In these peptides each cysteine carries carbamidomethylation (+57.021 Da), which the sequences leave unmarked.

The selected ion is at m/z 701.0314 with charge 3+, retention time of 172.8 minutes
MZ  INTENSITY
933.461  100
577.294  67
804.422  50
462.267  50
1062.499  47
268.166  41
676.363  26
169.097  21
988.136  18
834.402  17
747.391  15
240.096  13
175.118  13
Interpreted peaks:
| m/z | ion |
|---|---|
| 175.12 | y1 |
| 462.27 | y4 |
| 577.29 | y5 |
| 676.36 | y6 |
| 804.42 | y7 |
| 933.46 | y8 |
| 1062.50 | y9 |
Plausible peptides:
1) QKEVALEQLEEQVDSLSR: 90%
Elemental formula: C88H149N25O34
Monoisotopic mass: 2100.0699 Da
Error: +1.2 ppm
Share of listed intensity explained: 74%
Cleavages seen: 7 of 17
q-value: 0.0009
Residues the ladder does not order: Q1-L9, S15-S17

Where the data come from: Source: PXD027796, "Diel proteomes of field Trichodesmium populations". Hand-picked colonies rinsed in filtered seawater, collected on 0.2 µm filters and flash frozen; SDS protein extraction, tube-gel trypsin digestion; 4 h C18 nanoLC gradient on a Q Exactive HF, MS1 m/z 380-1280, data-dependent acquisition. Recorded for this sample: organism: Trichodesmium; material: colonies of mixed morphology; setting: open ocean surface, subtropical Atlantic; extract: SDS protein extract, tryptic digest. Proteins were cut into peptides with trypsin. These spectra were measured on Q Exactive HF.